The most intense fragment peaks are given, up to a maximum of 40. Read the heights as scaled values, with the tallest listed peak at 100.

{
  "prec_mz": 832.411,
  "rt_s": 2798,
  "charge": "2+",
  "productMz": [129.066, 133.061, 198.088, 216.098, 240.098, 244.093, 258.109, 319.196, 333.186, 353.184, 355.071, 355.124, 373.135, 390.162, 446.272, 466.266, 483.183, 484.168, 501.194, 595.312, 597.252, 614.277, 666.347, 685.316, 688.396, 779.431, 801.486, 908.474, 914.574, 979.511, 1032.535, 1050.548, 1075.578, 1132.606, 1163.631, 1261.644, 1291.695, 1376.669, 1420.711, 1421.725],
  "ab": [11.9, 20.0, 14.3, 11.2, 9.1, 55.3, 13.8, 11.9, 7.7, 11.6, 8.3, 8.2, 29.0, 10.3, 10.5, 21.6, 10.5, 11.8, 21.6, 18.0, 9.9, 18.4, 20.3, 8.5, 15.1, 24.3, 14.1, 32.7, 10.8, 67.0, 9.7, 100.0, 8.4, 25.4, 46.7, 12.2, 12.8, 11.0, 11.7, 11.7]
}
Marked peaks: 319.196 y3+ +TAK | 466.266 y4+ +F | 595.312 y5+ +E | 666.347 y6+ +A | 779.431 y7+ +L | 908.474 y8+ +E | 979.511 y9+ +A | 1050.548 y10+ +A | 1163.631 y11+ +L | 1291.695 y12+ +Q | 244.093 b2+ +NQ[Deamidated] | 373.135 b3+ +E | 501.194 b4+ +Q | 614.277 b5+ +L | 685.316 b6+ +A | 1032.535 y10-H2O+ | 355.124 b3-H2O+ | 483.183 b4-H2O+ | 484.168 b4-NH3+ | 597.252 b5-NH3+ | 216.098 a2+ | 240.098 int(EQ-H2O) | 258.109 int(EQ)
Leading candidate: NQ[Deamidated]EQLAAELAEFTAK
Probability: 50%
Other contenders: N[Deamidated]QEQLAAELAEFTAK, probability 45%
The fragments leave the site open.
Protein's organism: Homo sapiens
Precursor neutral mass: 1662.807 Da

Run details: The sample is from Homo sapiens. Sample conditions: run type: fraction series; strain: Hep3B; material: cells; health: hepatocellular carcinoma; method: Q Exactive, data-dependent LC-MS/MS; fraction: fraction 1. Fragmentation used: HCD.